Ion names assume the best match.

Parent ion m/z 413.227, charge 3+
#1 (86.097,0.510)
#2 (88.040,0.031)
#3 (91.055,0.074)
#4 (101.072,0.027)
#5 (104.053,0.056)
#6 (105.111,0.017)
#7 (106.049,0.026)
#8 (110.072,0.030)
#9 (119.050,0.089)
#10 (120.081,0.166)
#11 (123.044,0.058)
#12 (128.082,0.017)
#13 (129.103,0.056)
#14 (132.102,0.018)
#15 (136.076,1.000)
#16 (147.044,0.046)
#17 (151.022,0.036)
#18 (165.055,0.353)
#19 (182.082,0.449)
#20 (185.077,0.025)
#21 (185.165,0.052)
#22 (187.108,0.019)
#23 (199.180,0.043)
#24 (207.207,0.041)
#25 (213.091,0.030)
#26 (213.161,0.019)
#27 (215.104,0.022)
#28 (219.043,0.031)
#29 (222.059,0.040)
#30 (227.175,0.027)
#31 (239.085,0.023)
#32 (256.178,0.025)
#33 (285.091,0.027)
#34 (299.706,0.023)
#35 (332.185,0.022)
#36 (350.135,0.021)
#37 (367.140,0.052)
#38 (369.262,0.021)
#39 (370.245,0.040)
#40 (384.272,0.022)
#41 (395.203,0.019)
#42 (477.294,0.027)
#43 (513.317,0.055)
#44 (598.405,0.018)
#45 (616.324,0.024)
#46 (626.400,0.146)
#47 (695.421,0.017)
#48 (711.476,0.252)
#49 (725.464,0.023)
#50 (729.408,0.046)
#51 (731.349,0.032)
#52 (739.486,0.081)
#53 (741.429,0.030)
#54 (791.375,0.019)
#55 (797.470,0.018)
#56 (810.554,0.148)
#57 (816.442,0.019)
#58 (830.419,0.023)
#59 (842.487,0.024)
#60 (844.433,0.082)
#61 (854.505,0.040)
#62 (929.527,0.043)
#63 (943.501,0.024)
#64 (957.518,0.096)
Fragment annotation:
  182.082 y1
  285.091 y2
  256.178 b2
  384.272 b3
  513.317 b4
  626.400 b5
  739.486 b6
  370.245 b6(2+)
  477.294 b8(2+)
  598.405 a5
  185.165 internal LV-CO
  187.108 internal VD-CO
  199.180 internal LL-CO
  213.161 internal LV
  215.104 internal VD
  219.043 internal DC
  227.175 internal LL
  86.097 imm. L/I
  88.040 imm. D
  136.076 imm. Y
Assignment: RVKELLVDCY, probability 0.99
Chemical formula: C55H92N14O16S
Monoisotopic mass: 1236.6536 Da
Bond coverage: 7 of 9
Protein match: Protein phosphatase 1 regulatory subunit 14B (PPP1R14B, Q96C90)
Residues: 112-121
Taxon: Homo sapiens
Observed mass: 1236.659 Da
Order not fixed by the main ion series: R1-V2, V7-D8

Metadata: Sample species: Homo sapiens. Keep in mind that nobody digested this sample with a protease before measuring it. Run on orbitrap.